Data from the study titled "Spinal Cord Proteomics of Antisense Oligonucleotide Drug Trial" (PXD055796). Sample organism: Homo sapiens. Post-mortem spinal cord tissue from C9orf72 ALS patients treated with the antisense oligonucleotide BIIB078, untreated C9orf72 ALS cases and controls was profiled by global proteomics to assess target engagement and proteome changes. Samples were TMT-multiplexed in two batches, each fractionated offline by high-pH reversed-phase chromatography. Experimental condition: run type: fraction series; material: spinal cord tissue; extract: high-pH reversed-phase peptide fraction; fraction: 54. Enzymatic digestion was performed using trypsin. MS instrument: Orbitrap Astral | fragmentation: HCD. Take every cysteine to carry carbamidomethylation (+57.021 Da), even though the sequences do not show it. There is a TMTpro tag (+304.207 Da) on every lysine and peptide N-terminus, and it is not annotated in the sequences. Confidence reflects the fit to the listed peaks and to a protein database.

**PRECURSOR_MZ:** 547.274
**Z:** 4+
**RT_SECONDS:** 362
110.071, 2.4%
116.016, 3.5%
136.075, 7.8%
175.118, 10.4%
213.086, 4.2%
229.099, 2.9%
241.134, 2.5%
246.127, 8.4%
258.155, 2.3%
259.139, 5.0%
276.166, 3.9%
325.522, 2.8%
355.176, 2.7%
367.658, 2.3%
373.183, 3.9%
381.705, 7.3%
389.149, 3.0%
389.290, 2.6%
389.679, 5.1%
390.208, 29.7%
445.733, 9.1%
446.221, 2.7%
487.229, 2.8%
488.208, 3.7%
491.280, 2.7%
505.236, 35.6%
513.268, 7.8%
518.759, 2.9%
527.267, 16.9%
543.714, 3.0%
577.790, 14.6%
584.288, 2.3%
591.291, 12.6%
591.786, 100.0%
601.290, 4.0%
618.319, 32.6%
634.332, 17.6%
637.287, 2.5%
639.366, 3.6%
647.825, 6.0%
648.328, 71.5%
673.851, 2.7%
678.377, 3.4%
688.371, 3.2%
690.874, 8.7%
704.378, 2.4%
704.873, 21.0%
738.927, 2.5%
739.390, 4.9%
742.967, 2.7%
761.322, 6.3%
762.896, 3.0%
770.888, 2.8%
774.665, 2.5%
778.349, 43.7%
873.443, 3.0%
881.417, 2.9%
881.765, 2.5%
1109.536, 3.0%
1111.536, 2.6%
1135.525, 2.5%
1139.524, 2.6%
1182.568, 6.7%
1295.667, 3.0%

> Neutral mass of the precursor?
2185.067 Da, i.e. (m/z − 1.00728) × 4.

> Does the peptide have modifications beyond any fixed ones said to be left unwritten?
No, none to report.

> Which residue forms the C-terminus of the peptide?
Arginine, i.e. R.

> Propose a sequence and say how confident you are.
ADRDQYELLCLDNTR
Match confidence: firm, 99%

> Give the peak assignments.
imm. Y = 136.075; y1 = 175.118; y2-H2O = 258.155; y2-NH3 = 259.139; y2 = 276.166; y3-NH3 = 373.183; b4++ = 381.705; int(CLD) = 389.149; y6++ = 389.679; y3 = 390.208; b5++ = 445.733; y7++ = 446.221; y4-H2O = 487.229; y4-NH3 = 488.208; b2 = 491.280; y4 = 505.236; b6-NH3++ = 518.759; b6++ = 527.267; b7++ = 591.786; y5-NH3 = 601.290; y5 = 618.319; b8++ = 648.328; b9++ = 704.873; y6-NH3 = 761.322; y6 = 778.349; b5-NH3 = 873.443; b7 = 1182.568; b8 = 1295.667